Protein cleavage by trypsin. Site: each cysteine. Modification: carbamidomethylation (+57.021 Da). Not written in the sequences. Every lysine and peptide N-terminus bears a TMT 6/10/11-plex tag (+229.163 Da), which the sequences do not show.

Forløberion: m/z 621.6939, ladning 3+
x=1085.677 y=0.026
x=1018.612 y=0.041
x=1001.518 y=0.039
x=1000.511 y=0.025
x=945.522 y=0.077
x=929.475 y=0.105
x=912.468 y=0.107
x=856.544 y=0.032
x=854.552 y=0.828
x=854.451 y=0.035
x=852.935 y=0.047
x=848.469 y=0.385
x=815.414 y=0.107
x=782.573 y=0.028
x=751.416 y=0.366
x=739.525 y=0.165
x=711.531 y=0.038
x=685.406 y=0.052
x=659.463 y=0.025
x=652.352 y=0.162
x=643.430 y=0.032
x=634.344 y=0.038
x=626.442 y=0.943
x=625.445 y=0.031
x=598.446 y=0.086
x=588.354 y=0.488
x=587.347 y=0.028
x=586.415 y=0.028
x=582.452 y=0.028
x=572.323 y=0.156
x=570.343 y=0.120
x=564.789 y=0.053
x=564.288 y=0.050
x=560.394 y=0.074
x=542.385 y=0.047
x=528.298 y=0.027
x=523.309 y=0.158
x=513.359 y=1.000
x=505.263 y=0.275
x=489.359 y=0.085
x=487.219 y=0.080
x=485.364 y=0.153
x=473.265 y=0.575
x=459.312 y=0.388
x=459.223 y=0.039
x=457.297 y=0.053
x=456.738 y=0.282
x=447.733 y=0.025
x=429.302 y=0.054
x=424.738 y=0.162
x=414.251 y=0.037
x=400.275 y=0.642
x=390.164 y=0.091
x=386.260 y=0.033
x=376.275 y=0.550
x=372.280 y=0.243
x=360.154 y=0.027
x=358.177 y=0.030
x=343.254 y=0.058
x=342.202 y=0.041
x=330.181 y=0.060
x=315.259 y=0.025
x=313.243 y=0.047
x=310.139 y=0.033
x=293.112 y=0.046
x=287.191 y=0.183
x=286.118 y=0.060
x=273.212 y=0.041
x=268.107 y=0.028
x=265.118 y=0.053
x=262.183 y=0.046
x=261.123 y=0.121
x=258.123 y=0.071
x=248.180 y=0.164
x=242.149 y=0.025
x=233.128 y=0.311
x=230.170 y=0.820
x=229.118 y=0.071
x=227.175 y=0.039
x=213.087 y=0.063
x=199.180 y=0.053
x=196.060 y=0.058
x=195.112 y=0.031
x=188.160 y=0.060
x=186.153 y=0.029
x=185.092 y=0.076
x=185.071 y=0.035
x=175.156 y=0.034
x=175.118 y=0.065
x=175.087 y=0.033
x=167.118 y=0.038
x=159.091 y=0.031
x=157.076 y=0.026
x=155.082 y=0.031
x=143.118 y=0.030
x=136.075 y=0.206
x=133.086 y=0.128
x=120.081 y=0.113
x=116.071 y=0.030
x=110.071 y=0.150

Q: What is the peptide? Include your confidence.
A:
  GLILIDPPYEM[Oxidation]K (0.99)

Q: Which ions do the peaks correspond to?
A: 136.08 [Imm-Y] | 167.12 [PP-CO internal] | 185.09 [DP-CO internal] | 195.11 [PP internal] | 199.18 [LI-CO internal] | 213.09 [DP internal] | 227.18 [LI internal] | 229.12 [ID internal] | 230.17 [intact tag] | 233.13 [PY-CO internal] | 261.12 [PY internal] | 265.12 [YE-CO internal] | 287.19 [b_1] | 293.11 [YE internal] | 310.14 [DPP internal] | 342.20 [LID internal] | 358.18 [PPY internal] | 372.28 [a_2] | 376.28 [y_1] | 390.16 [PYE internal] | 400.28 [b_2] | 424.74 [y_5-CH4SO^2] | 447.73 [y_5-H2O^2] | 456.74 [y_5^2] | 459.31 [y_2-CH4SO] | 473.27 [y_6-CH4SO^2] | 485.36 [a_3] | 487.22 [PPYE internal] | 505.26 [y_6^2] | 513.36 [b_3] | 523.31 [y_2] | 588.35 [y_3-CH4SO] | 598.45 [a_4] | 626.44 [b_4] | 634.34 [y_3-H2O] | 652.35 [y_3] | 711.53 [a_5] | 739.53 [b_5] | 751.42 [y_4-CH4SO] | 815.41 [y_4] | 848.47 [y_5-CH4SO] | 854.55 [b_6] | 912.47 [y_5] | 945.52 [y_6-CH4SO]

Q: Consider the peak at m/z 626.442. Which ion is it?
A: The ion b_4 gives the peak at m/z 626.442; it corresponds to the first 4 residues (GLIL), charge 1+.

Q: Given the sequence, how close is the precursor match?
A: The mass error is -1.6 ppm, as the calculated m/z is 621.6949.

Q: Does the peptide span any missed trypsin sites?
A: No.